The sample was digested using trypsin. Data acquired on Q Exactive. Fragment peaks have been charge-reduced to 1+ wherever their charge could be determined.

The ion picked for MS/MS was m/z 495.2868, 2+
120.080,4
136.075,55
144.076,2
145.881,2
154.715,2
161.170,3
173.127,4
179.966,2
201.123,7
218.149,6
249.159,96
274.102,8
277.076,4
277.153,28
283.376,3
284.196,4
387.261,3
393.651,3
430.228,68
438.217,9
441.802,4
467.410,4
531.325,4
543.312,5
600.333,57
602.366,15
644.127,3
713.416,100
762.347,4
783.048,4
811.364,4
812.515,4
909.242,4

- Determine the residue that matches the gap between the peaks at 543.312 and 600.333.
  Measured gap 57.021 versus residue mass 57.021: a match to glycine (G).

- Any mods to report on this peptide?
  No, there is none to report.

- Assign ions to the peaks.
  immonium Y at 136.075; y2-NH3 at 201.123; y2 at 218.149; a2 at 249.159; b2 at 277.153; int. IGL at 284.196; y4 at 430.228; y5 at 543.312; y6 at 600.333; y7 at 713.416

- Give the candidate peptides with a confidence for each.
  LYIGLPDAK, very high, 99%

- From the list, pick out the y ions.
  y2, y4, y5, y6 and y7.

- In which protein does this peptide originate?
  ATP-dependent zinc metalloprotease FTSH 12, chloroplastic (FTSH12, Q9SAJ3), residues 662 to 670; it is shared, with other genes numbering 1.

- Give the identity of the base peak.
  That peak, m/z 713.416, is y7: the last 7 residues (IGLPDAK), charge 1+.

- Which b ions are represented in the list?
  b2.